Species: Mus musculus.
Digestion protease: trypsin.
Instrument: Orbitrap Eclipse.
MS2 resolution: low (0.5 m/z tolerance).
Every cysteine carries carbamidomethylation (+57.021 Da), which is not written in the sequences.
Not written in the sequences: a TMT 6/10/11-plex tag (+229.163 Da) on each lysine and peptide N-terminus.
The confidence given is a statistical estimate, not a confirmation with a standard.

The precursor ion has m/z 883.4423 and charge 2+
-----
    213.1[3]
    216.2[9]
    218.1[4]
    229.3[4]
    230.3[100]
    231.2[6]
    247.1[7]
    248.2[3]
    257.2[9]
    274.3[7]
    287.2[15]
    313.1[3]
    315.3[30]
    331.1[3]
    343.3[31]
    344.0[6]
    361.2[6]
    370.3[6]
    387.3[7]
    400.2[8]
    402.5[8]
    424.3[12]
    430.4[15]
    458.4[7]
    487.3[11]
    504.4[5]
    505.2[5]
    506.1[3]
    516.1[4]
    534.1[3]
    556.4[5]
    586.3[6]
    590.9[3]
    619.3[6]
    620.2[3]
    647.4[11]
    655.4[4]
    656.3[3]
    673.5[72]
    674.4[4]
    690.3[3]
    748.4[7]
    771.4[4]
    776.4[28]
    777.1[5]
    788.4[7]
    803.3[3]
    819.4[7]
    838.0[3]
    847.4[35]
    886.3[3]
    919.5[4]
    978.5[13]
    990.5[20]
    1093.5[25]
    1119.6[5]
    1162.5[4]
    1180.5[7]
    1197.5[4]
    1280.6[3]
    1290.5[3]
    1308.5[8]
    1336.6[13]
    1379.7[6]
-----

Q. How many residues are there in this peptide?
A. The peptide has 14 residues.

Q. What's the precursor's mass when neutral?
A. Computed: 1764.870 Da. Method: (m/z − 1.00728) × 2.

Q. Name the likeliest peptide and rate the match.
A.
- LSGCEAMDSQALVR (prob. 99%)

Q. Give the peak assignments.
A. 673.5 (y6) | 847.4 (b6) | 343.3 (b1) | 315.3 (a1) | 776.4 (b5) | 1093.5 (b8) | 990.5 (y9) | 430.4 (b2) | 1336.6 (y12) | 978.5 (b7) | 487.3 (b3) | 647.4 (b4) | 257.2 (y2-NH3) | 1308.5 (b10) | 1180.5 (b9) | 788.4 (y7) | 458.4 (y4) | 748.4 (a5) | 274.3 (y2) | 819.4 (a6) | 387.3 (y3) | 586.3 (y5) | 619.3 (a4) | 370.3 (y3-NH3) | 1379.7 (b11) | 1119.6 (y10) | 771.4 (y7-NH3) | 674.4 (y6 13C) | 1162.5 (b9-H2O) | 655.4 (y6-H2O) | 919.5 (y8) | 1280.6 (a10) | 1290.5 (b10-H2O)

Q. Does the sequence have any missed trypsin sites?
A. None were missed.

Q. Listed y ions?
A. y2, y3, y4, y5, y6, y7, y8, y9, y10 and y12.

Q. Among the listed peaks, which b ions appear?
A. b1, b2, b3, b4, b5, b6, b7, b8, b9, b10 and b11.

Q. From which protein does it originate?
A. Acylcarnitine hydrolase (Ces2c, Q91WG0), residues 279 to 292.